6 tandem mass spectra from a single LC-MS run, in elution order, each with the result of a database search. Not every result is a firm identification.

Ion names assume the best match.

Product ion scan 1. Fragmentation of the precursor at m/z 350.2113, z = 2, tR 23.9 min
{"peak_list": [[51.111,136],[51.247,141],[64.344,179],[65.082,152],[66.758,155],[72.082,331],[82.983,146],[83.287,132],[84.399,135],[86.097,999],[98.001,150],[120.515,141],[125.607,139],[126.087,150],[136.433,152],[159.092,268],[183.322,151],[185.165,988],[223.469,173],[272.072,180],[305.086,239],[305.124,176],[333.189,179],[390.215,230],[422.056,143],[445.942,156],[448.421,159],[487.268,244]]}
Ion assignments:
y3 +TGR 333.189
y4 +G 390.215
y5 +P 487.268
a2 185.165
Imm-V 72.082
Imm-L/I 86.097
Best candidate: VIPGTGR
Match confidence: 0.50
Other candidates: something else, 0.50
Precursor neutral mass: 698.408 Da

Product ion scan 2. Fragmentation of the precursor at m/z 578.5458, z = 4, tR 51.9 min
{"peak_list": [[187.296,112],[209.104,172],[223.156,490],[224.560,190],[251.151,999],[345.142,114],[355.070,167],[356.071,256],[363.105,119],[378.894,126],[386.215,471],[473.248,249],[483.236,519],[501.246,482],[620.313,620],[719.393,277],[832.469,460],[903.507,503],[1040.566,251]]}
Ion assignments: none
Best candidate: no peptide assigned
Precursor neutral mass: 2310.154 Da

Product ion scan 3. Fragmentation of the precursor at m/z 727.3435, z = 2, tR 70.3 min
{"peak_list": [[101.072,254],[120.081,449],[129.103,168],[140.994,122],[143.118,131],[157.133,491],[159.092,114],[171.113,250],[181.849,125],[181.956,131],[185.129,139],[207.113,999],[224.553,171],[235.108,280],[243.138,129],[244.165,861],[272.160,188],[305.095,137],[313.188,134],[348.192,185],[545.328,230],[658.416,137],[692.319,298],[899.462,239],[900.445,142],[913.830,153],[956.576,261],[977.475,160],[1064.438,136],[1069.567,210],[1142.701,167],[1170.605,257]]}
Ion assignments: none
Best candidate: unknown
Precursor neutral mass: 1452.672 Da

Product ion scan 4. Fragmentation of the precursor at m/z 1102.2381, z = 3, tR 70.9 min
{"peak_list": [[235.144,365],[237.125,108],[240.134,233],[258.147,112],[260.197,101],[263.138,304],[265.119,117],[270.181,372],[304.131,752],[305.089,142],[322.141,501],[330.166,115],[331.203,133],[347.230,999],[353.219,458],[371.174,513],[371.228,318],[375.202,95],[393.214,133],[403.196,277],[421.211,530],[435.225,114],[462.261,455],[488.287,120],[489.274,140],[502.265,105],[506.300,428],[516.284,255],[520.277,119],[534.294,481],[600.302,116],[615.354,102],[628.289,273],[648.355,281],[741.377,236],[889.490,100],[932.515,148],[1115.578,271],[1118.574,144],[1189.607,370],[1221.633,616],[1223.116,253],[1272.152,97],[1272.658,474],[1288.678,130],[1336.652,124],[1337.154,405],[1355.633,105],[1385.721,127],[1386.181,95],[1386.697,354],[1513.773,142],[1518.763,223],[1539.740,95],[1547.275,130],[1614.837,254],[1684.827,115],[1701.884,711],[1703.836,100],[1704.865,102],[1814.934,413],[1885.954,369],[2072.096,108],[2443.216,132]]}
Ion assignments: none
Best candidate: unassigned
Precursor neutral mass: 3303.692 Da

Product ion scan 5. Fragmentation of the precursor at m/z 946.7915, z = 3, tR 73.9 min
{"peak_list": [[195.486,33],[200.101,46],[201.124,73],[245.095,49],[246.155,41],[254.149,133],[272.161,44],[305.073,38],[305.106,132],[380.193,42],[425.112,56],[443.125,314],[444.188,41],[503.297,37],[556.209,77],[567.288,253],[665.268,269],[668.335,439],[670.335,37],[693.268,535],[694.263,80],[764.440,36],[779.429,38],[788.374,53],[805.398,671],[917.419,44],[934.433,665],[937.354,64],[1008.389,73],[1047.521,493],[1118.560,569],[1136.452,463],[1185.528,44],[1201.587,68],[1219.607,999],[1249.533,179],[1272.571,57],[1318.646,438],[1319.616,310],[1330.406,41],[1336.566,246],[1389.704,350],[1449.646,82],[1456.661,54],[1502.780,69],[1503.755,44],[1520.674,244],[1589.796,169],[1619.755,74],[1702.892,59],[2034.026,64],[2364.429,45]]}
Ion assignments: none
Best candidate: no reliable match
Precursor neutral mass: 2837.353 Da

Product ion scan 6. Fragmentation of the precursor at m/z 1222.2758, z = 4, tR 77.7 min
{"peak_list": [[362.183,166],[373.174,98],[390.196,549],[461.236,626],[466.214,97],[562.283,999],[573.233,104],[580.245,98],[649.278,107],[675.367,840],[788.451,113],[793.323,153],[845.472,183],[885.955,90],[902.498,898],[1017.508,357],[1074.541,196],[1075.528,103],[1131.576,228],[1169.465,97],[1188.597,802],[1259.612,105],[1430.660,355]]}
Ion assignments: none
Best candidate: unidentified
Precursor neutral mass: 4885.074 Da

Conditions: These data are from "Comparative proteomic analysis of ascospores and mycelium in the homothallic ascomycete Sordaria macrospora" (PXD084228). The sample was obtained from Sordaria macrospora. The sample: genotype: wild type; medium: SWG medium. Digestion enzyme: trypsin. Precursors were fragmented using HCD; instrument: Q Exactive HF.